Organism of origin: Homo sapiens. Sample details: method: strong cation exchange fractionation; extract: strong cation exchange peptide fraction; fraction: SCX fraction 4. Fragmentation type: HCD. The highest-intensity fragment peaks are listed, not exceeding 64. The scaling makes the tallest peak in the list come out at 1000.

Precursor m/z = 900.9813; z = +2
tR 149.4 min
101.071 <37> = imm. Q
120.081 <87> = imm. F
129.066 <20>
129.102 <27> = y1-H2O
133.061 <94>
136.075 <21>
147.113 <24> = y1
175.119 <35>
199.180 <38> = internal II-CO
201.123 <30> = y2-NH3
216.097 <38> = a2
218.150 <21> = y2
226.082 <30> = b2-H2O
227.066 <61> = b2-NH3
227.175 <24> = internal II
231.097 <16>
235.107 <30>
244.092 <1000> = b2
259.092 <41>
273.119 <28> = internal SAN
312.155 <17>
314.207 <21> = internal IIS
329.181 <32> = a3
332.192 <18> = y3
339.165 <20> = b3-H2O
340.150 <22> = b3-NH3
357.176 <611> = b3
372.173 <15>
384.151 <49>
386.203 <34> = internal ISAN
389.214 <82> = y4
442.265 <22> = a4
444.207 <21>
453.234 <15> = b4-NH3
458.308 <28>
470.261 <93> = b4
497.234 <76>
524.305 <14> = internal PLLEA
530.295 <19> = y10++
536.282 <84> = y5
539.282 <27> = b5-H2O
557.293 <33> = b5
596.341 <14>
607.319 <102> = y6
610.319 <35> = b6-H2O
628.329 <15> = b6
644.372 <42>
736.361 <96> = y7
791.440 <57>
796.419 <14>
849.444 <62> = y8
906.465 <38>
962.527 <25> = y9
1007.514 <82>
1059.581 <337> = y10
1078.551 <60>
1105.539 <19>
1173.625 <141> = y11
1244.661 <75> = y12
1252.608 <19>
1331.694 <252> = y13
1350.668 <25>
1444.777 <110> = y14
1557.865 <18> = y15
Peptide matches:
  DQIISANPLLEAFGNAK, 99%
Modifications: none
Calculated monoisotopic mass: 1799.9418 Da
Precursor mass error: +3.5 ppm
Matched intensity: 82%
Bond coverage: 15 of 16
Residues the ladder does not order: D1-Q2